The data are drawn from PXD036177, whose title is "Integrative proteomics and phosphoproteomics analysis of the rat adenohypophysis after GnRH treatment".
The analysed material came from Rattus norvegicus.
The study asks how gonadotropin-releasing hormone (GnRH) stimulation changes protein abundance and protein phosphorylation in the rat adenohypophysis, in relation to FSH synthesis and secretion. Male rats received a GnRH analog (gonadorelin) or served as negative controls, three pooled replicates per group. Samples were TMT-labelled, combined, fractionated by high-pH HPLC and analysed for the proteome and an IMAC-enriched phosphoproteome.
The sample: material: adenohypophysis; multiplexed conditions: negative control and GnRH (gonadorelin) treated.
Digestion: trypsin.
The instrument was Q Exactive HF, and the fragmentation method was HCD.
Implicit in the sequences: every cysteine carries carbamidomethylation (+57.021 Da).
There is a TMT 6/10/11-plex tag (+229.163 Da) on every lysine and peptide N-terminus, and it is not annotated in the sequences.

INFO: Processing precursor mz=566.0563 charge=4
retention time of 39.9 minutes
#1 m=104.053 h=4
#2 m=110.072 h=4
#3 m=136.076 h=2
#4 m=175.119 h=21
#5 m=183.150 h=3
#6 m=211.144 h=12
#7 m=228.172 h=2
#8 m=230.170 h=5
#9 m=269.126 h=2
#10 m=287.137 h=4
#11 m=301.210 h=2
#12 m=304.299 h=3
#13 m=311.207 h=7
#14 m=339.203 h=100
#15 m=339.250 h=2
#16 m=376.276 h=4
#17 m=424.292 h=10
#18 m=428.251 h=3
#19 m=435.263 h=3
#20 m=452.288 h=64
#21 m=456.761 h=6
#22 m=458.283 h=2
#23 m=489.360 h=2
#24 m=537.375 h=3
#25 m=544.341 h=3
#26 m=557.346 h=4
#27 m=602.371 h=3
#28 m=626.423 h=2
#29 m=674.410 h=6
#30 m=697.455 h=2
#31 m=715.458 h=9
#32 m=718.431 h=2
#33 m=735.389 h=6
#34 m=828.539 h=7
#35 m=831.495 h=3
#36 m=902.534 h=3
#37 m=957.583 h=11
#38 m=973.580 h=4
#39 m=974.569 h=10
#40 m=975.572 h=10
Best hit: LDYGGMGQEVQVEHIK [very likely]
Formula: C94[13C]8H163N23[15N]2O30S
Calculated mass: 2260.1927 Da
Mass error: +1.5 ppm
Matched intensity: 9%
Cleavages seen: 5 of 15
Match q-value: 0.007
Protein match: Carboxymethylenebutenolidase homolog (Cmbl, Q7TP52)
Protein positions: 16-31
Measured neutral mass: 2260.196 Da
Stretches of unproven order: L1-D2, Y3-G5, M6-E13
Interpreted peaks:
735.389 → b5
230.170 → intact tag
376.276 → y1
110.072 → imm. H
104.053 → imm. M
489.360 → y2
458.283 → b2
626.423 → y3
136.076 → imm. Y